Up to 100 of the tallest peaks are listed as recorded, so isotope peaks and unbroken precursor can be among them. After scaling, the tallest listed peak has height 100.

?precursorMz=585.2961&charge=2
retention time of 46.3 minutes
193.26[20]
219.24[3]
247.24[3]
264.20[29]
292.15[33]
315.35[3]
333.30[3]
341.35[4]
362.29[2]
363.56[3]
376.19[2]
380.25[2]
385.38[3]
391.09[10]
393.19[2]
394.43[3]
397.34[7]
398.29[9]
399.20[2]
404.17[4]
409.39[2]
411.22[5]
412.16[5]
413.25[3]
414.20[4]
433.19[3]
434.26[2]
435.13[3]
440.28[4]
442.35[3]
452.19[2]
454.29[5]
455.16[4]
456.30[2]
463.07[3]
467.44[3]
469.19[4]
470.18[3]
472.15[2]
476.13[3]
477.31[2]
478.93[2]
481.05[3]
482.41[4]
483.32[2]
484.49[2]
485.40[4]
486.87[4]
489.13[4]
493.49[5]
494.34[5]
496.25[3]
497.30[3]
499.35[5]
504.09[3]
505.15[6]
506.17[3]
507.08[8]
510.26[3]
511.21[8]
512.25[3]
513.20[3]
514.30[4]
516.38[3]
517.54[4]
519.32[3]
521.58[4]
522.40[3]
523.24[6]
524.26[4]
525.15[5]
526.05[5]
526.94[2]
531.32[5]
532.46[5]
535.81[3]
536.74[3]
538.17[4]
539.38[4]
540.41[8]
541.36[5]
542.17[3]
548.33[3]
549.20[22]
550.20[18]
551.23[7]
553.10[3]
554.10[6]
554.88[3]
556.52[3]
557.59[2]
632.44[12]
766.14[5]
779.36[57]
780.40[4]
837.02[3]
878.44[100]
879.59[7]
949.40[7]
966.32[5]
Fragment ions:
193.26	a1
264.20	a2
292.15	b2
333.30	y3
391.09	b3
404.17	y4
510.26	a4
538.17	b4
632.44	y6
779.36	y7
780.40	y7 M+1
878.44	y8
879.59	y8 M+1
Peptide: [Carbamidomethyl]-YAVFDLAEGK [favoured, 65%]

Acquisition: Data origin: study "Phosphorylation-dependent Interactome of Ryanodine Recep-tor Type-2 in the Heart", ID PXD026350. Sample source (organism): Mus musculus. The sample was digested using trypsin. Recorded with CID fragmentation (instrument: LTQ Orbitrap Discovery). Fragment masses are of low resolution, good to about 0.5 m/z.